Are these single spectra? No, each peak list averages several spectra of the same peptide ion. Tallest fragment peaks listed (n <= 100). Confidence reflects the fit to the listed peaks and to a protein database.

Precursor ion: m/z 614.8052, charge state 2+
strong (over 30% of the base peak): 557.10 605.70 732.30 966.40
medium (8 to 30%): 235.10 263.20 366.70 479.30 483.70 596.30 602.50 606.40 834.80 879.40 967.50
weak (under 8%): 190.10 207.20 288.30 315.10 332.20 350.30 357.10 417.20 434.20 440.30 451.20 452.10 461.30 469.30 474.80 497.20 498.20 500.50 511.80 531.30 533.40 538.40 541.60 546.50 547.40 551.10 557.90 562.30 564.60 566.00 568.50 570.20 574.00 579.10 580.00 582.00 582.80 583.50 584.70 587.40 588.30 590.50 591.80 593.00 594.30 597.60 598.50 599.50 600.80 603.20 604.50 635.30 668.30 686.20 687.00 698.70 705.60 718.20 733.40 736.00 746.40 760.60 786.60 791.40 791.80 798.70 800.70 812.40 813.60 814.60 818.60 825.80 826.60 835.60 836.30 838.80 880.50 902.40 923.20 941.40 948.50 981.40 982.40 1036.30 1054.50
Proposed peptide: YVSFPAM(+15.99)ELR
Match probability: 99%
Also possible: -
Calculated monoisotopic mass: 1227.5958 Da
Matched intensity: 56%
Bonds covered: 5 of 9
Protein: Tyrosine--tRNA ligase, cytoplasmic (tys1, O14055)
Organism: Schizosaccharomyces pombe
Ion assignments:
| m/z | ion |
|---|---|
| 235.10 | a2 |
| 263.20 | b2 |
| 288.30 | y2 |
| 332.20 | b3-H2O |
| 366.70 | y6^2+ |
| 440.30 | y7^2+ |
| 469.30 | a4 |
| 479.30 | b4-H2O |
| 483.70 | y8^2+ |
| 497.20 | b4 |
| 498.20 | b4 iso1 |
| 605.70 | precursor-H2O^2+ |
| 635.30 | y5 |
| 732.30 | y6 |
| 733.40 | y6 iso1 |
| 879.40 | y7 |
| 880.50 | y7 iso1 |
| 966.40 | y8 |
| 967.50 | y8 iso1 |

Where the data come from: The material is from Schizosaccharomyces pombe. Fragmentation technique: CID. The fragment scans are low resolution (about ±0.5 m/z).